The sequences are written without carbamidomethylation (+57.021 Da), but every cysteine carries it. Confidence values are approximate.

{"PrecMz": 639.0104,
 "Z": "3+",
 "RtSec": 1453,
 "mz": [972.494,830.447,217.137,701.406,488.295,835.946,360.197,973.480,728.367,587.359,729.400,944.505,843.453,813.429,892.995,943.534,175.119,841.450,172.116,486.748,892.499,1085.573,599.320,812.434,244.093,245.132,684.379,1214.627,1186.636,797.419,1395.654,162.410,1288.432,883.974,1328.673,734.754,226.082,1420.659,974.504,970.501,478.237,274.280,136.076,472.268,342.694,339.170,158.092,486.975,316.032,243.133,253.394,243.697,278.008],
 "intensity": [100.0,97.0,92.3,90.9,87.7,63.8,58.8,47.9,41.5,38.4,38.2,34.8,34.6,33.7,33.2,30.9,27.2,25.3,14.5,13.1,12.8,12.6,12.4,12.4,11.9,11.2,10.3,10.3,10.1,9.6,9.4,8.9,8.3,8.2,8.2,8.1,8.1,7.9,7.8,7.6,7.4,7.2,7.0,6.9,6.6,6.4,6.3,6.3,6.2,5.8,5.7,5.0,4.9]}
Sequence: MISRLQNEIENVKGQR - firm, 99%
PTMs: none
Elemental formula: C79H139N27O26S
Error: -0.6 ppm
Observed mass: 1914.009 Da
Fragment assignments:
175.119,y1
360.197,y3
488.295,y4
587.359,y5
701.406,y6
830.447,y7
943.534,y8
472.268,y8 2+
1186.636,y10
835.946,y14 2+
892.499,y15 2+
245.132,b2
729.400,b6
843.453,b7
972.494,b8
486.748,b8 2+
1085.573,b9
1214.627,b10
1328.673,b11
158.092,y1-NH3
684.379,y6-NH3
342.694,y6-NH3 2+
812.434,y7-H2O
813.429,y7-NH3
883.974,y15-NH3 2+
478.237,b8-NH3 2+
217.137,a2
226.082,int(NE-H2O)
243.133,int(EI)
244.093,int(NE)

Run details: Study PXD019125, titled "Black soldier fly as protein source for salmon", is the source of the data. The sample analysed here came from Salmo salar. Sample conditions: material: skin mucus; time: 7 weeks of feeding. Enzymatic digestion was performed using trypsin. Measured on Q Exactive (HCD).